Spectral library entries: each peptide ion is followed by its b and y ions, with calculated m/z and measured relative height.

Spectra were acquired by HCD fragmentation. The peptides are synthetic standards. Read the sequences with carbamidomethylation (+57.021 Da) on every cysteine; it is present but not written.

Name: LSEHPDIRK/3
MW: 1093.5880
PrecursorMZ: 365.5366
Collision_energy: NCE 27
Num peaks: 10
201.123 2 b2
208.653 2 y3++
314.692 11 y5++
383.222 36 y6++
416.298 28 y3
447.743 6 y7++
491.259 100 y8++
531.325 5 y4
628.378 55 y5
765.437 4 y6

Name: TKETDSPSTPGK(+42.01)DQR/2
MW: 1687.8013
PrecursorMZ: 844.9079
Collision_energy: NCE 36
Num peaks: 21
175.119 10 y1
230.150 31 b2
303.178 100 y2
359.193 28 b3
418.204 3 y3
460.240 11 b4
474.219 3 b9++
575.267 11 b5
588.310 2 y4
645.331 7 y5
662.299 6 b6
742.384 74 y6
794.384 2 y14++
843.432 12 y7
930.464 13 y8
947.432 3 b9
1027.517 100 y9
1114.549 59 y10
1229.576 24 y11
1330.623 28 y12
1459.666 24 y13

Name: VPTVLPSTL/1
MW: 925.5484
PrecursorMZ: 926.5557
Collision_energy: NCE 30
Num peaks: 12
197.128 11 b2
233.150 13 y2
298.176 86 b3
320.182 5 y3
397.245 100 b4
417.234 98 y4
510.329 85 b5
530.318 38 y5
607.381 4 b6
694.413 4 b7
795.461 4 b8
827.487 5 y8

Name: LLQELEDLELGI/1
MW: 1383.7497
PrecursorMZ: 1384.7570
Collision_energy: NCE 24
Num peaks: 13
355.234 2 b3
484.277 4 b4
597.361 6 b5
726.403 12 b6
788.404 3 y7
841.430 23 b7
901.488 2 y8
954.514 42 b8
1030.530 2 y9
1083.557 100 b9
1158.589 2 y10
1196.641 80 b10
1253.662 33 b11

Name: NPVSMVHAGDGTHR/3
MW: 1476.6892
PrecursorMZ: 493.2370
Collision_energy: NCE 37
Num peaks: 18
175.119 29 y1
212.103 6 b2
235.627 7 y4++
311.171 7 b3
312.178 10 y2
357.170 5 y7++
413.226 4 y3
425.699 77 y8++
470.247 50 y4
475.234 19 y9++
540.754 11 y10++
584.270 21 y11++
585.274 12 y5
633.804 12 y12++
642.295 64 y6
713.333 100 y7
850.391 39 y8
949.460 8 y9

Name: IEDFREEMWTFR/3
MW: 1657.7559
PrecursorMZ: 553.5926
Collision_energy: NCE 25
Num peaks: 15
175.119 1 y1
243.134 17 b2
305.161 1 y4++
322.187 2 y2
358.161 2 b3
423.235 7 y3
460.211 3 b7++
577.774 2 y8++
609.314 9 y4
651.308 25 y9++
708.822 100 y10++
740.355 3 y5
773.343 89 y11++
919.416 3 b7
1050.456 3 b8

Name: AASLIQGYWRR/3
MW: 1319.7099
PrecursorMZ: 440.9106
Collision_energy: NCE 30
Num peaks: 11
143.081 13 b2
175.119 6 y1
230.114 3 b3
369.196 3 y5++
433.225 12 y6++
489.767 33 y7++
546.309 17 y8++
589.825 100 y9++
625.344 22 y10++
737.384 2 y5
865.443 2 y6